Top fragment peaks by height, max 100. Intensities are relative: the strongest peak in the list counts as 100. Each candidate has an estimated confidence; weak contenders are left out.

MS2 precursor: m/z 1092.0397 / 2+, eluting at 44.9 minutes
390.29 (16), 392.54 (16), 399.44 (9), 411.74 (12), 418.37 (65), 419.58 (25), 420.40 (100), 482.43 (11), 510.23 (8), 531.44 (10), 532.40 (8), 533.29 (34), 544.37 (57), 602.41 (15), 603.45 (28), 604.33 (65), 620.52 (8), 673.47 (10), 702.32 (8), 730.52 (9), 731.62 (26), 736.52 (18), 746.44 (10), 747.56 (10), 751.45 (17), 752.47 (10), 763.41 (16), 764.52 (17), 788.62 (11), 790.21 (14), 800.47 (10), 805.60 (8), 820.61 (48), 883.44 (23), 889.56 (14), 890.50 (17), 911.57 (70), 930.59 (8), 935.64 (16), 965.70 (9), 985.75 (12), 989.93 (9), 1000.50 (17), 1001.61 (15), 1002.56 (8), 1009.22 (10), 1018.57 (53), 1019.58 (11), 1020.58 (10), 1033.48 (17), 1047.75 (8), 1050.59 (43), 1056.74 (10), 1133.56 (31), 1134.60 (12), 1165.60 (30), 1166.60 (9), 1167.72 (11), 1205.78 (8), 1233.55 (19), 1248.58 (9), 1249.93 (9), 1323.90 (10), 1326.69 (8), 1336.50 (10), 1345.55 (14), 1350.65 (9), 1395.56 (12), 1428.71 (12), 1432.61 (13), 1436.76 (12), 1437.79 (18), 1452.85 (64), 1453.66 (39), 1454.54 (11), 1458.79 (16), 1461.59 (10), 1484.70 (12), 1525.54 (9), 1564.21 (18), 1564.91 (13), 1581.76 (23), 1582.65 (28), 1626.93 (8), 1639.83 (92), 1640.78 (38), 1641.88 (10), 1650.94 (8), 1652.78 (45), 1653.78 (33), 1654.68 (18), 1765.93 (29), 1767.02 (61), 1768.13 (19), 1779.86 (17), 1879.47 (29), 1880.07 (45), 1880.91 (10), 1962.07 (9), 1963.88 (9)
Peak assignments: 544.37: y4; 889.56: y7; 1018.57: y8; 1133.56: y9; 1248.58: y10; 1395.56: y11; 1452.85: y12; 1581.76: y13; 1652.78: y14; 1765.93: y15; 883.44: y15++; 418.37: b1; 531.44: b2; 602.41: b3; 731.62: b4; 788.62: b5; 935.64: b6; 1050.59: b7; 1165.60: b8; 1639.83: b12; 1000.50: y8-H2O; 390.29: a1; 1019.58: y8 13C; 1134.60: y9 13C; 1166.60: b8 13C; 1453.66: y12 13C; 1640.78: b12 13C; 1653.78: y14 13C
Possible identities:
1. (itraq8)-LLAEGFDDETEDQQLR: 99%
Chemical formula: C86[13C]7H147N24[15N]O35 | Precursor mass error: -2.2 ppm | Intensity explained: 40% | Cleavages seen: 10 of 15 | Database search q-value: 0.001 | Order not fixed by the main ion series: T10-D12, Q13-R16

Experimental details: The sample material stems from Rattus rattus. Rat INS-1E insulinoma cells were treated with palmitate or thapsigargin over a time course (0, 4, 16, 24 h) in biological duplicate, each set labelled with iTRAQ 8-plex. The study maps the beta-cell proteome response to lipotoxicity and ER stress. Experimental condition: material: INS-1E insulinoma cells; strain: INS-1E. Protein digestion was performed with trypsin. Instrument: LTQ Orbitrap Velos; fragmentation: CID. MS2 resolution: low (0.5 m/z tolerance).